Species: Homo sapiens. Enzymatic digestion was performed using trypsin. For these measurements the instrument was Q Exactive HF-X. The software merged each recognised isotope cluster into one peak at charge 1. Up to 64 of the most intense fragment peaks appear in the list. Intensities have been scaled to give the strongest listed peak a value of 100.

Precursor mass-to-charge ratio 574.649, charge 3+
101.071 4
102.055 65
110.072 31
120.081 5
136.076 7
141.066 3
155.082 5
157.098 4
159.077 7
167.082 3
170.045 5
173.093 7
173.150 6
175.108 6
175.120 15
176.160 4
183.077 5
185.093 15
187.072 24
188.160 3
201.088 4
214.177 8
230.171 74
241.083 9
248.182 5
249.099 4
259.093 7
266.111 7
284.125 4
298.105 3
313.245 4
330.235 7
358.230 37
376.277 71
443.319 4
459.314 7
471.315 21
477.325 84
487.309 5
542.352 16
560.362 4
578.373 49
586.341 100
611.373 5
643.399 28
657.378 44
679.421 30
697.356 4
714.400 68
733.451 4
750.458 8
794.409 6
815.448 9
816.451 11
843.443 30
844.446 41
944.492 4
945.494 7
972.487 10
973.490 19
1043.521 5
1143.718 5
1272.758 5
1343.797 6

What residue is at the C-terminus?
Lysine, written K.

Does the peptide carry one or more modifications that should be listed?
Yes. Reportable: a TMT 6/10/11-plex tag on the N-terminus and a TMT 6/10/11-plex tag on K12.

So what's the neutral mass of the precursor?
1720.925 Da [(m/z − 1.00728) × 3].

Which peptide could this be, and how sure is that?
[TMT6plex]-QLDAGEEATTTK[TMT6plex] (confidence 0.99)

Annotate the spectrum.
376.277,y1 +K[TMT6plex]
477.325,y2 +T
578.373,y3 +T
679.421,y4 +T
750.458,y5 +A
358.230,b1 +[TMT6plex]-Q
471.315,b2 +L
586.341,b3 +D
657.378,b4 +A
714.400,b5 +G
843.443,b6 +E
972.487,b7 +E
1043.521,b8 +A
459.314,y2-H2O
560.362,y3-H2O
330.235,a1
443.319,a2
815.448,a6
944.492,a7
155.082,AT-H2O internal
159.077,DA-CO internal
173.093,AT internal
183.077,EA-H2O internal
187.072,DA internal
201.088,EA internal
241.083,EE-H2O internal
259.093,EE internal
101.071,imm(Q)
102.055,imm(E)
230.171,whole tag

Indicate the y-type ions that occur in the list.
y1, y2, y3, y4 and y5.